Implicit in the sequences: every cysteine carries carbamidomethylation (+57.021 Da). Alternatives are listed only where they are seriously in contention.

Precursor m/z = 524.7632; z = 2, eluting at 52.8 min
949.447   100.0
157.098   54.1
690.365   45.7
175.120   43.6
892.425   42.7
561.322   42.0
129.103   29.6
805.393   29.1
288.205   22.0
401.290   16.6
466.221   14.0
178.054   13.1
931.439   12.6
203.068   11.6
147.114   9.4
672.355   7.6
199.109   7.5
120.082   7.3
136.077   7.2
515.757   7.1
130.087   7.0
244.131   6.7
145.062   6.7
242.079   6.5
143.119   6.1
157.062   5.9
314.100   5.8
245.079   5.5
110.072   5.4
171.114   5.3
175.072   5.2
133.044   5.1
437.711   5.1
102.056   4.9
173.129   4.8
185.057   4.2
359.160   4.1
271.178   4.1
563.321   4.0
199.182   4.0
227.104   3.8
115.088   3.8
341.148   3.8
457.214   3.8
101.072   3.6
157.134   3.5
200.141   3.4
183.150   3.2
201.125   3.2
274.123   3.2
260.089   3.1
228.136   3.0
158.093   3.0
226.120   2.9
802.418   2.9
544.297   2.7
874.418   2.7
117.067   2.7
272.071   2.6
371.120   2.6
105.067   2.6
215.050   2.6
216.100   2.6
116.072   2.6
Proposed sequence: VGSDQ[+0.9840]CLLR - very strong
Modifications: deamidation on Q5
Precursor error: +9.5 ppm
Backbone bonds with an ion: 8 of 8
Source protein: Coxsackievirus and adenovirus receptor (CXADR, P78310)
Taxon: Homo sapiens
Observed mass: 1047.512 Da
Residues the ladder does not order: none
Fragment matches: 117.07 -> int GS-CO | 129.10 -> a2 | 133.04 -> imm(C(cam)) | 145.06 -> int GS | 157.10 -> b2 | 158.09 -> y1-NH3 | 175.07 -> int SD-CO | 175.12 -> y1 | 185.06 -> int SD-H2O | 203.07 -> int SD | 226.12 -> b3-H2O | 242.08 -> int GSD-H2O | 244.13 -> b3 | 245.08 -> int DQ[+0.9840] | 260.09 -> int GSD | 271.18 -> y2-NH3 | 274.12 -> int CL | 288.21 -> y2 | 341.15 -> b4-H2O | 359.16 -> b4 | 401.29 -> y3 | 437.71 -> y7-H2O 2+ | 466.22 -> y8-H2O 2+ | 515.76 -> precursor-H2O 2+ | 544.30 -> y4-NH3 | 561.32 -> y4 | 690.37 -> y5 | 805.39 -> y6 | 874.42 -> y7-H2O | 892.43 -> y7 | 931.44 -> y8-H2O | 949.45 -> y8

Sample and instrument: The biological material was derived from Homo sapiens. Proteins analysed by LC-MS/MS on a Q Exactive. Recorded for this sample: method: Q Exactive, LC-MS/MS. The digesting enzyme was trypsin. Spectra were acquired by HCD fragmentation.